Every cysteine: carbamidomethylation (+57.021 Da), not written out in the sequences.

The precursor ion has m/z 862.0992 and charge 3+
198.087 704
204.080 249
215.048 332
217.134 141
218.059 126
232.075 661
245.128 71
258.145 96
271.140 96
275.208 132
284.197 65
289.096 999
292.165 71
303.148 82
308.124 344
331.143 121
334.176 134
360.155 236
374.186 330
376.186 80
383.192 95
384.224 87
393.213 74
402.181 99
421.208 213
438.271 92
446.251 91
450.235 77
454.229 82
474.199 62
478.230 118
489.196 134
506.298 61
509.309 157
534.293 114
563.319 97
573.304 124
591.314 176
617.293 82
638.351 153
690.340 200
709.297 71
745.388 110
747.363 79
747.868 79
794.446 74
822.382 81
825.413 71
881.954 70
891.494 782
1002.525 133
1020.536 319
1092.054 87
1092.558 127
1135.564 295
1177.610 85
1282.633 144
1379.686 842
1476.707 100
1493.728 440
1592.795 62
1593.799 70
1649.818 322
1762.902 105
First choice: ACGISGYLLGVNPFDQ(deam)PGVEAYKK
Confidence in the match: very high, 99%
PTMs: deamidation on Q16
Elemental formula: C117H178N28O36S
Theoretical neutral mass: 2583.2679 Da
Bonds covered: 18 of 23
What each peak is: 204.080 [a2], 217.134 [PF-CO internal], 218.059 [CG internal], 232.075 [b2], 245.128 [PF internal], 258.145 [GIS internal], 271.140 [GVN internal], 275.208 [y2], 284.197 [LLG internal], 289.096 [b3], 292.165 [YK internal], 308.124 [SGY internal], 331.143 [CGI internal], 334.176 [GYL internal], 360.155 [PFD internal], 374.186 [a4], 383.192 [Q(deam)PGV internal], 384.224 [LGVN internal], 402.181 [b4], 421.208 [ISGY internal], 438.271 [y3], 446.251 [y8²⁺], 454.229 [PGVEA internal], 474.199 [NPFD internal], 489.196 [PFDQ(deam) internal], 509.309 [y4], 617.293 [PGVEAY internal], 638.351 [y5], 690.340 [y12²⁺], 709.297 [b7], 747.363 [y13²⁺], 747.868 [y13²⁺+i], 794.446 [y7], 822.382 [b8], 825.413 [y15²⁺], 881.954 [y16²⁺], 891.494 [y8], 1002.525 [y9-H2O], 1020.536 [y9], 1092.054 [y20²⁺], 1092.558 [y20²⁺+i], 1135.564 [y10], 1282.633 [y11], 1379.686 [y12], 1476.707 [y13-NH3], 1493.728 [y13], 1592.795 [y14], 1593.799 [y14+i], 1649.818 [y15], 1762.902 [y16]

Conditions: Digest: trypsin. Data were collected with HCD fragmentation on Q Exactive.